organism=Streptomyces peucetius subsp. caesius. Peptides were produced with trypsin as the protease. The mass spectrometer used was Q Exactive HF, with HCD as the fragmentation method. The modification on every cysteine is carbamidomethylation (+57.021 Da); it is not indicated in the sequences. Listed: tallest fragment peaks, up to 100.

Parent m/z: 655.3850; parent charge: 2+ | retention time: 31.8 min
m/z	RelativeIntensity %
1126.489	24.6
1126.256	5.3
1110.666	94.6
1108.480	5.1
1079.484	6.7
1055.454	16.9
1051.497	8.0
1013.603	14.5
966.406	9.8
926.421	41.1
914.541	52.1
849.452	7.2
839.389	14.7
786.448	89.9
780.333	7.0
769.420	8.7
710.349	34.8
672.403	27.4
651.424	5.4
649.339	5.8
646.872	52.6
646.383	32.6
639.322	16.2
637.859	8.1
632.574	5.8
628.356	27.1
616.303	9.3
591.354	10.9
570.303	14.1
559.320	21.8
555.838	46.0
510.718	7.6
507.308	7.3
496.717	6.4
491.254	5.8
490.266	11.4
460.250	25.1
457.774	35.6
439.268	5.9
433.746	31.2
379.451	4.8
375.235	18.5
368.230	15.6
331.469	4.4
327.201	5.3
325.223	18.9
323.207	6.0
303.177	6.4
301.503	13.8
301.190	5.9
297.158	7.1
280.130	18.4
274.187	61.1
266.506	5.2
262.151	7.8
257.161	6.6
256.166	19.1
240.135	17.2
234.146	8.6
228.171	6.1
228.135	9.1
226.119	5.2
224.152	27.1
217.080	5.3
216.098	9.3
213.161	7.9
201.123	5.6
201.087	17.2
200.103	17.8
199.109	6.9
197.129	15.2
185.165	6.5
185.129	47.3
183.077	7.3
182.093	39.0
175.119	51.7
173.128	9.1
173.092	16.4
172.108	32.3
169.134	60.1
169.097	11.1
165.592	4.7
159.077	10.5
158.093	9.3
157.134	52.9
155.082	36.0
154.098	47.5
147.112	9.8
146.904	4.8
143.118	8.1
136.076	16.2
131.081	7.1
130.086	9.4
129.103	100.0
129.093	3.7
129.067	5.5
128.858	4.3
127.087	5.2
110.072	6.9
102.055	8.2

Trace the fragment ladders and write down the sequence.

For precursor m/z 655.3850 and charge 2+: neutral mass 1308.755 Da.

In the y series, reading runs from the C-terminus and begins at water plus a proton (19.018):
y1 175.119: +156.101 = R
y2 274.187: +99.068 = V
y? 460.250: +186.063 = perhaps W, or A + D, or E + G (order unknown)
y? 559.320: +99.070 = V
y? 672.403: +113.083 = L/I
y? 786.448: +114.045 = N
y? 914.541: +128.093 = K
y? 1013.603: +99.062 = V
y? 1110.666: +97.063 = P
Delta mass, final y ion to intact peptide (MH+): 199.10 = perhaps A + Q (order unknown)

Take a proton (1.007) as the start and read the b series from the N-terminus:
b2 200.103: +199.096 = perhaps A + Q (order unknown)
b3 297.158: +97.055 = P

Combined: [199.096]PVKNLV[186.063]VR. These steps give only the mass of each gap. Mass does not tell L from I, so L stands for either.

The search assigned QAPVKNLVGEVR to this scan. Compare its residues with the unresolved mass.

Gap 199.096 -> QA (199.096)
Gap 186.063 -> GE (186.064)
Whole peptide: calculated 1308.751 Da, measured 1308.755.

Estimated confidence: 99%
Peak annotations:
102.06,immonium E
158.09,y1-NH3
169.10,int(AP)
169.13,int(PV-CO)
172.11,a2
175.12,y1
182.09,b2-H2O
183.08,b2-NH3
185.17,int(LV-CO)
197.13,int(PV)
200.10,b2
213.16,int(LV)
228.14,int(NL)
228.17,int(VK)
257.16,y2-NH3
274.19,y2
280.13,b3-NH3
297.16,b3
325.22,int(PVK)
327.20,int(NLV)
439.27,int(PVKN)
457.77,y8++
460.25,y4
507.31,y9++
555.84,y10++
559.32,y5
591.35,y11++
646.38,p-H2O++
646.87,p-NH3++
672.40,y6
769.42,y7-NH3
786.45,y7
914.54,y8
1013.60,y9
1110.67,y10